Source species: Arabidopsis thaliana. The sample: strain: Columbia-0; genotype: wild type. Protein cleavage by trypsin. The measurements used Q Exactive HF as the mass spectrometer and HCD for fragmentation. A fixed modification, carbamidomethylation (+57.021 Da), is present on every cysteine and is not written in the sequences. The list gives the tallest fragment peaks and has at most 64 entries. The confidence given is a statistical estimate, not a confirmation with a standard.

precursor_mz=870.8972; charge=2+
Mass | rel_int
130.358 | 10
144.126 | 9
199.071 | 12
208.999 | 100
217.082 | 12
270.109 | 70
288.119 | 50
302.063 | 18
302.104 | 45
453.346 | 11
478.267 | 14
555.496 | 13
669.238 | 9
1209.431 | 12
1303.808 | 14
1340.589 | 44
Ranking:
#1 DTAISEDDSETVAM[+15.9949]IK 0.90
Elemental formula: C70H117N17O32S
Explained intensity: 46%
Cleavages seen: 4 of 15
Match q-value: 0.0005
Order not fixed by the main ion series: D1-T2, S5-V12, A13-K16
Assigned peaks: y4 478.267 | y12 1340.589 | b2 +DT 217.082 | b3 +A 288.119 | b2-H2O 199.071 | b3-H2O 270.109